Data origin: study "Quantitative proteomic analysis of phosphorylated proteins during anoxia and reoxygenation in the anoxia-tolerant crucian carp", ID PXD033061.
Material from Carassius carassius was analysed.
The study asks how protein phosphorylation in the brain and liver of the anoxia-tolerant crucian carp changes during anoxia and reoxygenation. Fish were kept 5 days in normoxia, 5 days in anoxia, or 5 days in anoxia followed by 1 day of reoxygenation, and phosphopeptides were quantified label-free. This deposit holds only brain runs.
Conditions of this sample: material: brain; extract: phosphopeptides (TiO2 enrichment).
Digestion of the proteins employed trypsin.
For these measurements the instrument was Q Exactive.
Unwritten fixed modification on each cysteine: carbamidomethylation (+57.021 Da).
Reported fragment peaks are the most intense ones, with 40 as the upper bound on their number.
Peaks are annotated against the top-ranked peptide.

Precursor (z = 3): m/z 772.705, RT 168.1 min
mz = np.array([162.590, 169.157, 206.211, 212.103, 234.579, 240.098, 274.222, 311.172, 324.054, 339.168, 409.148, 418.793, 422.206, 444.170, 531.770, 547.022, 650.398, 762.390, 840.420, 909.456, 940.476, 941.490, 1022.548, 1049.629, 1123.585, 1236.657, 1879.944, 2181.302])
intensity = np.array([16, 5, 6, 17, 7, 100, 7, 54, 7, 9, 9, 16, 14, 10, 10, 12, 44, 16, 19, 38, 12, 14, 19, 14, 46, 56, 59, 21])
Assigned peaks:
mz,ion
240.098,b3-H3PO4
339.168,b4-H3PO4
444.170,int. VDDN
762.390,y6
840.420,y14²⁺
909.456,y7
940.476,y16²⁺
1022.548,y8
1123.585,y9
1879.944,y16
Ranked matches: {"[+42.0106]-AS[+79.9663]GVTVDDNVLTIFNDMKVR": "90%"}
Mods: acetylation on the N-terminus and phosphorylation on S2 | Chemical formula: C96H159N26O36PS | Calculated mass: 2315.0869 Da | Cleavages seen: 6 of 19